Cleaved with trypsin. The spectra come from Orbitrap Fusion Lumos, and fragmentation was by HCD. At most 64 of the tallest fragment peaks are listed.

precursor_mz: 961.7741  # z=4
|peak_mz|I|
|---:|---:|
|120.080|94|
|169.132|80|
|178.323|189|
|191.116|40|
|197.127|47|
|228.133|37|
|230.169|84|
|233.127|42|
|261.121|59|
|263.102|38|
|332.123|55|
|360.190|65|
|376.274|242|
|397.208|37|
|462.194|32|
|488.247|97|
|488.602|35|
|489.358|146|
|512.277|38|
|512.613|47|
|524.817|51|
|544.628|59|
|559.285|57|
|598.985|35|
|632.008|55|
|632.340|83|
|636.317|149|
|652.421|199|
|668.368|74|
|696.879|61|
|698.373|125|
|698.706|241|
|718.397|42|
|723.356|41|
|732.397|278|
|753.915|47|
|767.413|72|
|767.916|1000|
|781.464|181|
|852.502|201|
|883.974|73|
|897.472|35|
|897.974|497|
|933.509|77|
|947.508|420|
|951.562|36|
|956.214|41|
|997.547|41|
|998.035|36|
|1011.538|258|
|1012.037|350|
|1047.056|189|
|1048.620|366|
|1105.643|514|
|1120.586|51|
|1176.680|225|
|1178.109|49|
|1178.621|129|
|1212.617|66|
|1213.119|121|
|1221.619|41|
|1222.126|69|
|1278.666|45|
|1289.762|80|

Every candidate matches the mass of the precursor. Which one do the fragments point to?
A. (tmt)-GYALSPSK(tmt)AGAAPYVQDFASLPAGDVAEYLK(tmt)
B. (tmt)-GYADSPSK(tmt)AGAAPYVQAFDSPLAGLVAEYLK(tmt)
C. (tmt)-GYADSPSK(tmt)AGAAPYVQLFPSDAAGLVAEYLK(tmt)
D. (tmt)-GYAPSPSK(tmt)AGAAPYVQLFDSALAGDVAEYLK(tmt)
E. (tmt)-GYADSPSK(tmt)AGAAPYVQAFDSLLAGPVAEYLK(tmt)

E

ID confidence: high
Fragment matches:
120.080 immonium F
169.132 int. PV-CO
197.127 int. PV
228.133 int. VQ
230.169 cleaved tag
233.127 int. PY-CO
261.121 int. PY
263.102 int. FD
360.190 int. PYV
376.274 y1
397.208 int. PVAE
488.247 int. PYVQ
489.358 y2
524.817 y7++
559.285 int. PYVQA
636.317 b4
652.421 y3
668.368 b9++
696.879 b10++
723.356 b5
732.397 b11++
767.916 b12++
781.464 y4
852.502 y5
897.974 b14++
947.508 b15++
951.562 y6
1011.538 b16++
1012.037 b16++ M+1
1047.056 b17++
1048.620 y7
1105.643 y8
1120.586 b18++
1176.680 y9
1178.109 b19++
1212.617 b20-H2O++
1213.119 b20-H2O++ M+1
1221.619 b20++
1222.126 b20++ M+1
1289.762 y10